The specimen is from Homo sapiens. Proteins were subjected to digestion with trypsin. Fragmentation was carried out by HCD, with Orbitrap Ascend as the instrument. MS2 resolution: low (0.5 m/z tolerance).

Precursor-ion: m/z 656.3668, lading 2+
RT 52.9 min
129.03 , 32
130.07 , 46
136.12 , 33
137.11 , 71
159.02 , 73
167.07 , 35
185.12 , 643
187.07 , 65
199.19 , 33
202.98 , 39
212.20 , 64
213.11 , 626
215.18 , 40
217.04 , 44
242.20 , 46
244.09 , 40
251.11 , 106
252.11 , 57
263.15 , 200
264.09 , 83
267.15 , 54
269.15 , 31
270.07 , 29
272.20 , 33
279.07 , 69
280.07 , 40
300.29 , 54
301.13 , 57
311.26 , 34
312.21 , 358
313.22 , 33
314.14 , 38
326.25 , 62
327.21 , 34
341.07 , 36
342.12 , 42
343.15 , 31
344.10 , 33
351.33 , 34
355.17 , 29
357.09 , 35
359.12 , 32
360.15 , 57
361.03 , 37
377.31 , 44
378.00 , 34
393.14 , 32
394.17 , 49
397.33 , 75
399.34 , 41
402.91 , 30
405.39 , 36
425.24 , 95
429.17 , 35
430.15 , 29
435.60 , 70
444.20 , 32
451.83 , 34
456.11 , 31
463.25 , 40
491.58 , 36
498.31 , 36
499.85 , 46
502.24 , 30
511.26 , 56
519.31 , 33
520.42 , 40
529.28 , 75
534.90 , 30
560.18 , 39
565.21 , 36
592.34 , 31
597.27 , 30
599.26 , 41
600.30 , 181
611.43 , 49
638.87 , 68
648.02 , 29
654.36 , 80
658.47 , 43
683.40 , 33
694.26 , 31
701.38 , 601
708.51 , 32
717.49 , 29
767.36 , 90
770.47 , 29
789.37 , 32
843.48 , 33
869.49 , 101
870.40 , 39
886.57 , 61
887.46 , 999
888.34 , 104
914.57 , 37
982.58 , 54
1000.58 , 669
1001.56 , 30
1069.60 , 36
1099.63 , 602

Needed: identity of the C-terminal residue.
The residue is arginine (R).

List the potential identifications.
1. VIVLWTANTER[Label:13C(6)15N(4)]: 99%

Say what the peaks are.
y7+ (887.46); y8+ (1000.58); y1+ (185.12); b2+ (213.11); y9+ (1099.63); y6+ (701.38); b3+ (312.21); y5+ (600.30); y7+ M+1 (888.34); a8+ or y7-H2O+ (869.49); b4+ (425.24); y4+ (529.28); imm W (159.02); y4-H2O+ (511.26); y8-H2O+ (982.58); b5+ (611.43); y2+ (314.14); y1-H2O+ (167.07); y6-H2O+ (683.40); y8+ M+1 (1001.56)

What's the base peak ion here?
The ion at m/z 887.46 is y7+, corresponding to the last 7 residues (WTANTER), charge 1+.